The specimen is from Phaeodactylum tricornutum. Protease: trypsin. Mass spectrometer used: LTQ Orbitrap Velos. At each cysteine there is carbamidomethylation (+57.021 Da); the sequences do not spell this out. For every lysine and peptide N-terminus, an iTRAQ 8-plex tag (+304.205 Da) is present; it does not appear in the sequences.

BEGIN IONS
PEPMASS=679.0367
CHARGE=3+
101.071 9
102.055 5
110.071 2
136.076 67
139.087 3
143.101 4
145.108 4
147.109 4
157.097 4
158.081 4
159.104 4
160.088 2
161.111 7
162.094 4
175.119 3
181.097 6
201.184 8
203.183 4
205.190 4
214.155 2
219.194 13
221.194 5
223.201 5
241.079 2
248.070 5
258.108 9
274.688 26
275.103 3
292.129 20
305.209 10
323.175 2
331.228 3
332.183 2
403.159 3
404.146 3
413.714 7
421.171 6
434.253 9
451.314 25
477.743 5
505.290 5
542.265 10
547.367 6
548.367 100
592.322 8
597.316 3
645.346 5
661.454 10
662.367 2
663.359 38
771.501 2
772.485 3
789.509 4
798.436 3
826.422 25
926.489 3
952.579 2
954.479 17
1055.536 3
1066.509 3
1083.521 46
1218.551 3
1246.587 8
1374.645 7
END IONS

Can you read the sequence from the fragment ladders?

Precursor m/z 679.0367 at 3+ works out to 2034.088 Da neutral mass.

y ions: C-terminus first, starting mass water plus a proton (19.018):
y1 451.314: +432.296 = K(+304.21)
y2 548.367: +97.053 = P
y3 661.454: +113.087 = L/I
y4 789.509: +128.055 = Q
y5 952.579: +163.070 = Y
Subtracting the last y ion from MH+: 1082.52 = residues not identified by this step

Stepping through the b ions from the N-terminus, beginning from a proton (1.007):
b1 434.253: +433.246 = E with the terminal +304.21
b2 505.290: +71.037 = A
b3 592.322: +87.032 = S
b4 663.359: +71.037 = A
b5 826.422: +163.063 = Y
b6 954.479: +128.057 = Q
b7 1083.521: +129.042 = E
b8 1246.587: +163.066 = Y
b9 1374.645: +128.058 = Q
Last b -> MH+ - H2O (whole peptide): 642.44 = residues not identified by this step

Spectrum assigned to EASAYQEYQLPK (calc. 2034.088 Da). Note that the steps do not separate L from I.

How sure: 99%
Annotation:
mz,ion
548.367,y2
136.076,imm(Y)
1083.521,b7
663.359,b4
274.688,y2^2
451.314,y1
826.422,b5
292.129,int(YQ)
954.479,b6
661.454,y3
305.209,cleaved tag
258.108,int(QE)
101.071,imm(Q)
434.253,b1
1246.587,b8
592.322,b3
1374.645,b9
421.171,int(YQE)
645.346,b4-18
505.290,b2
102.055,imm(E)
789.509,y4
772.485,y4-17
926.489,a6
331.228,y3^2
403.159,int(YQE-18)
952.579,y5
771.501,y4-18